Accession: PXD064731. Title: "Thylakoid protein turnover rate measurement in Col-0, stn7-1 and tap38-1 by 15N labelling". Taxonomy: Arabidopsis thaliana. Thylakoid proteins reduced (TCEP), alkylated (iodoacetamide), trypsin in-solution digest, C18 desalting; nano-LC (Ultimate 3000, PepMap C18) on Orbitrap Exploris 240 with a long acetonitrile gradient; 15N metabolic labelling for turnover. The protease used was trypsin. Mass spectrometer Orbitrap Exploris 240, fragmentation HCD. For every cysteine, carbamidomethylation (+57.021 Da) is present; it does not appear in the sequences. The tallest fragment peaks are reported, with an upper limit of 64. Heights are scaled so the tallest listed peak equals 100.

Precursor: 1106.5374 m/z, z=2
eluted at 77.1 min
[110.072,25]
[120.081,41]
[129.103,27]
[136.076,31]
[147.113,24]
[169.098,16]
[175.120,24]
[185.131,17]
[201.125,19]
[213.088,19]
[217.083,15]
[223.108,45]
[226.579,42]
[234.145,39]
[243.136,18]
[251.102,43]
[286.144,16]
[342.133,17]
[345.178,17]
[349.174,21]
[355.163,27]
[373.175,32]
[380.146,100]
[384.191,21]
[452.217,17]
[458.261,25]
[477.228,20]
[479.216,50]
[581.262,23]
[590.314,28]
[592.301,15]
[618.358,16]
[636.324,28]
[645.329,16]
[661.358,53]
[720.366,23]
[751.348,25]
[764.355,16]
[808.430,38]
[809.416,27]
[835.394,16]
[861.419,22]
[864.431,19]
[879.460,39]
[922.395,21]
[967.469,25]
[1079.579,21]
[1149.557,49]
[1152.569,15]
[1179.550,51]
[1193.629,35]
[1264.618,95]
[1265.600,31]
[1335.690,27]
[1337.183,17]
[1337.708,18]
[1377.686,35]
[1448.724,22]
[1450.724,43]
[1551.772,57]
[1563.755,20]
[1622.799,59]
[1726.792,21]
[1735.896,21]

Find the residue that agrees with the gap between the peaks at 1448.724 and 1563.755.
With a residue mass of 115.027, aspartate (D) matches the gap of 115.031.

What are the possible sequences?
LSN(+0.98)GIYDAIDGDLLDSDSLSK
Probability: 98%

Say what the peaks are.
147.113 = y1, 234.145 = y2, 636.324 = y6, 751.348 = y7, 864.431 = y8, 1149.557 = y11, 1264.618 = y12, 1377.686 = y13, 1448.724 = y14, 1563.755 = y15, 1726.792 = y16, 201.125 = b2, 373.175 = b4, 764.355 = b7, 835.394 = b8, 129.103 = y1-H2O, 355.163 = b4-H2O, 345.178 = a4, 286.144 = int N(+0.98)GI, 136.076 = immonium Y

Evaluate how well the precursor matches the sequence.
Compared with the calculated m/z (1106.5288), the error amounts to +7.8 ppm.

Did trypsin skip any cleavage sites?
No missed sites.

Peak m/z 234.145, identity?
m/z 234.145 is y2: the last 2 residues (SK), charge 1+.

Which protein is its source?
Lycopene beta/epsilon cyclase protein (LCYB, Q0WVA1), residues 419 to 439.